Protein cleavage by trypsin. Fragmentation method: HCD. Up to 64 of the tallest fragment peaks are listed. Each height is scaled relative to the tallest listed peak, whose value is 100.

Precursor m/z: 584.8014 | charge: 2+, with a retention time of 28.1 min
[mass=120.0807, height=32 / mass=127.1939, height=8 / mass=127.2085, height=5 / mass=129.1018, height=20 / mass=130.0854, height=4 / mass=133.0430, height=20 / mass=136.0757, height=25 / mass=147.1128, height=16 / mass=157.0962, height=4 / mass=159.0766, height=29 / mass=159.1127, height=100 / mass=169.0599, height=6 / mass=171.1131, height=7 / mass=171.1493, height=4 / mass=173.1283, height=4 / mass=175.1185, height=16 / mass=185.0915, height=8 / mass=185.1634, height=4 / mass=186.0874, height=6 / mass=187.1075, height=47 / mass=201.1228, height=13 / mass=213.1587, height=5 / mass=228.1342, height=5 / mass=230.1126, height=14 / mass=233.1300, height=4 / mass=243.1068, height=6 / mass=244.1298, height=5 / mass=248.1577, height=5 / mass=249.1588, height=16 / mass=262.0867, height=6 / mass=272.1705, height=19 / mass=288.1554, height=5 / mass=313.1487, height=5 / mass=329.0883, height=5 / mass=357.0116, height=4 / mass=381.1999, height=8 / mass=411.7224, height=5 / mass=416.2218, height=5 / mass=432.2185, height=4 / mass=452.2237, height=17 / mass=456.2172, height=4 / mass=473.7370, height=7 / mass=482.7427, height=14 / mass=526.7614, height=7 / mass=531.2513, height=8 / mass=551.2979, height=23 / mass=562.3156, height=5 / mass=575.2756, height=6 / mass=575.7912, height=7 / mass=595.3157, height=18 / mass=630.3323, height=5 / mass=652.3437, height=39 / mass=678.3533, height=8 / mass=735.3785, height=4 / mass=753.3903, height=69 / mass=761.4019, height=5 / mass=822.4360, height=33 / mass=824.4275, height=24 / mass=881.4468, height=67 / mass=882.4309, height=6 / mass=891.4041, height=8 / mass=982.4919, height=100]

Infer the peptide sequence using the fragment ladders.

Precursor (2+) at m/z 584.8014: neutral mass 1167.588 Da.

Start at 19.018 (water plus a proton) and follow the y series from the C-terminus:
y1 175.1185: +156.1007 = R
y3 452.2237: +277.1052 = a gap that could be N + Y
y4 551.2979: +99.0742 = V
y5 652.3437: +101.0458 = T
y6 753.3903: +101.0466 = T
y7 824.4275: +71.0372 = A
y8 881.4468: +57.0193 = G
y9 982.4919: +101.0451 = T
MH+ minus the last y ion: 186.10 = a gap that could be S + V

b ladder from the N-terminus, baseline proton = 1.007:
b2 187.1075: +186.1002 = a gap that could be S + V
b3 288.1554: +101.0479 = T
b ion 416.2218: +128.0664 = a gap that could be Q, or A + G

The steps fix [186.1002]TGATTV[277.1052]R, where a mass stands for residues that they leave open.

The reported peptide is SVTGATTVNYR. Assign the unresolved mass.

The gap of 186.1002 is SV, calculated 186.100.
The gap of 277.1052 is NY, calculated 277.106.
The whole peptide comes to 1167.588 Da, against 1167.588 measured.

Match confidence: very strong
Assigned peaks: 175.12 -> y1 | 452.22 -> y3 | 551.30 -> y4 | 652.34 -> y5 | 753.39 -> y6 | 824.43 -> y7 | 881.45 -> y8 | 982.49 -> y9 | 187.11 -> b2 | 288.16 -> b3 | 416.22 -> b5 | 735.38 -> y6-H2O | 432.22 -> y8-H2O(2+) | 482.74 -> y9-H2O(2+) | 159.11 -> a2 | 575.79 -> p-H2O(2+) | 159.08 -> internal-TG | 173.13 -> internal-VT-CO | 201.12 -> internal-VT | 230.11 -> internal-TGA | 136.08 -> Imm-Y